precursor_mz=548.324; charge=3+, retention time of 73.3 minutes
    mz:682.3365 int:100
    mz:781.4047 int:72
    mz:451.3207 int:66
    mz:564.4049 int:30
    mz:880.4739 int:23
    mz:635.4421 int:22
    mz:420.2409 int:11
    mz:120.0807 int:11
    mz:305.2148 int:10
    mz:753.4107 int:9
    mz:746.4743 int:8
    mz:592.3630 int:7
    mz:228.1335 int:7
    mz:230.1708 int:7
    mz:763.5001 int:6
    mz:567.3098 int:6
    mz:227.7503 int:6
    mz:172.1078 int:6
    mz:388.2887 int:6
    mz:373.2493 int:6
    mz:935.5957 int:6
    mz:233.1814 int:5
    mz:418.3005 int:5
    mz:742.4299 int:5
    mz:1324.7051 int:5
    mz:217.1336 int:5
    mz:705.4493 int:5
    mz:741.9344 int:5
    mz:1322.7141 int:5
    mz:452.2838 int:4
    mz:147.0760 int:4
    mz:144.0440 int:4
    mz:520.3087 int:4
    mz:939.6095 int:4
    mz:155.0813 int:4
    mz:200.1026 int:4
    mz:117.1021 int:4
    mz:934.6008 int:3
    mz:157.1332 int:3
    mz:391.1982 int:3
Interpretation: [TMTpro]-FDDVVQAIK[TMTpro]
P(correct): 90%
Monoisotopic mass: 1641.9587 Da | Explained intensity: 76% | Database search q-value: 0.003 | Observed mass: 1641.950 Da | Order taken from the database: none
Fragment assignments:
    mz:682.3365 int:100 [b3]
    mz:781.4047 int:72 [b4]
    mz:451.3207 int:66 [y1]
    mz:564.4049 int:30 [y2]
    mz:880.4739 int:23 [b5]
    mz:635.4421 int:22 [y3]
    mz:420.2409 int:11 [?]
    mz:120.0807 int:11 [imm(F)]
    mz:305.2148 int:10 [cleaved tag]
    mz:753.4107 int:9 [a4]
    mz:746.4743 int:8 [y4-17]
    mz:592.3630 int:7 [?]
    mz:228.1335 int:7 [int VQ]
    mz:230.1708 int:7 [?]
    mz:763.5001 int:6 [y4]
    mz:567.3098 int:6 [b2]
    mz:227.7503 int:6 [?]
    mz:172.1078 int:6 [int QA-28]
    mz:388.2887 int:6 [?]
    mz:373.2493 int:6 [?]
    mz:935.5957 int:6 [?]
    mz:233.1814 int:5 [?]
    mz:418.3005 int:5 [?]
    mz:742.4299 int:5 [?]
    mz:1324.7051 int:5 [?]
    mz:217.1336 int:5 [?]
    mz:705.4493 int:5 [?]
    mz:741.9344 int:5 [?]
    mz:1322.7141 int:5 [?]
    mz:452.2838 int:4 [b1]
    mz:147.0760 int:4 [?]
    mz:144.0440 int:4 [?]
    mz:520.3087 int:4 [?]
    mz:939.6095 int:4 [?]
    mz:155.0813 int:4 [?]
    mz:200.1026 int:4 [int QA]
    mz:117.1021 int:4 [?]
    mz:934.6008 int:3 [?]
    mz:157.1332 int:3 [?]
    mz:391.1982 int:3 [?]

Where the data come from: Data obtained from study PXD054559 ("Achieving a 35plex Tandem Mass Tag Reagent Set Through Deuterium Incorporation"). The sample analysed here came from Homo sapiens. Sample details: material: cells. For digestion, trypsin was used. MS2 fragmentation method: HCD.